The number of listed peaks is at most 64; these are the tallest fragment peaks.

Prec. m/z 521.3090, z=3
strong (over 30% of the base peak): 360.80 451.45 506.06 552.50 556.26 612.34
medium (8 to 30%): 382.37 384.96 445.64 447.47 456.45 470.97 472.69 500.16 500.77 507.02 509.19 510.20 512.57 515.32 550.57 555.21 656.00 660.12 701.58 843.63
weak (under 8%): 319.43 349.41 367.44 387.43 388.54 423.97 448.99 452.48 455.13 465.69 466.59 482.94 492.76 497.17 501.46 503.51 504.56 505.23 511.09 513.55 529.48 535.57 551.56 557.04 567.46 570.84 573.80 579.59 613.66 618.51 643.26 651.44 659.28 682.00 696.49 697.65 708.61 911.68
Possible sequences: {"[TMTpro]-EYVSQVTK[TMTpro]": 0.95}
Elemental formula: C58[13C]14H118N12[15N]4O21; Monoisotopic mass: 1560.9009 Da; Source protein: Ubiquitin carboxyl-terminal hydrolase 38 (USP38, Q8NB14); Observed mass: 1560.905 Da; Residues whose order the peaks leave open: E1-V3, S4-Q5
What each peak is:
451.45 y1
552.50 y2
651.44 y3
696.49 b3
456.45 b5++
506.06 b6++
556.26 b7++
447.47 b5-H2O++
515.32 prec-H2O+++
452.48 y1 iso1
697.65 b3 iso1

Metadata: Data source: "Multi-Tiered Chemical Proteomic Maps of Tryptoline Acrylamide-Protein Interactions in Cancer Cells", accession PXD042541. Source organism: Homo sapiens. Sample conditions: strain: Ramos; material: cells. The protease used was trypsin. These are CID spectra. MS2 resolution: low (0.5 m/z tolerance).